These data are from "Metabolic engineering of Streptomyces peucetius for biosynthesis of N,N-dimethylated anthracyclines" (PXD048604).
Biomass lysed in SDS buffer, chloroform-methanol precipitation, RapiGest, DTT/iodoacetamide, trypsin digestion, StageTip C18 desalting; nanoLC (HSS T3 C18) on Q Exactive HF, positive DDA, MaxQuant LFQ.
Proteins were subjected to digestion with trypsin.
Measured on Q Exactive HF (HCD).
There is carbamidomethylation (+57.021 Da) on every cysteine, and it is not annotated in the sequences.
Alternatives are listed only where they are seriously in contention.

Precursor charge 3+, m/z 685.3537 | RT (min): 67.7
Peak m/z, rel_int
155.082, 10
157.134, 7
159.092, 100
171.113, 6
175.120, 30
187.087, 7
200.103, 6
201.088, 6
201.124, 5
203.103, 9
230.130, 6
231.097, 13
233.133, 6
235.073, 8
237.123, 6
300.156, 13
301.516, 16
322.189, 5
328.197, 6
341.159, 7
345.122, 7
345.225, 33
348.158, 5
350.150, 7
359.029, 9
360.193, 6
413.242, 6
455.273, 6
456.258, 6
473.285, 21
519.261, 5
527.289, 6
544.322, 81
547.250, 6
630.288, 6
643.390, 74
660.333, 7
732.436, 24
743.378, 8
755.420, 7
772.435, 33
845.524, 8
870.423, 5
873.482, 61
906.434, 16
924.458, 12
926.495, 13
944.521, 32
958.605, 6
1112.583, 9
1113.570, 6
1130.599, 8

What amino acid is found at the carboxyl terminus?
Arginine, i.e. R.

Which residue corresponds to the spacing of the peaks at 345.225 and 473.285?
The gap comes to 128.060. The residue that fits is glutamine (Q), residue mass 128.059.

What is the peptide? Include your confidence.
AGASM[+15.9949]ILTYWATEVAQGLR
Confidence: near certain
Lower-ranked matches: none close

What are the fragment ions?
immonium W 159.092 | VA internal 171.113 | y1 175.120 | b3 200.103 | TE-CO internal 203.103 | TE internal 231.097 | SM[+15.9949] internal 235.073 | y3-NH3 328.197 | y3 345.225 | SM[+15.9949]I internal 348.158 | YW internal 350.150 | y4-H2O 455.273 | y4-NH3 456.258 | y4 473.285 | y5 544.322 | y6 643.390 | b8-H2O 743.378 | y7 772.435 | y8 873.482 | b9-H2O 906.434 | b9 924.458 | y9 944.521 | y10-H2O 1112.583 | y10-NH3 1113.570 | y10 1130.599
Likely interfering peptide: LADILIPFLVTR/2 at m/z 685.93, with b3 300.156 | b4 413.242 | y7 845.524 | y8 958.605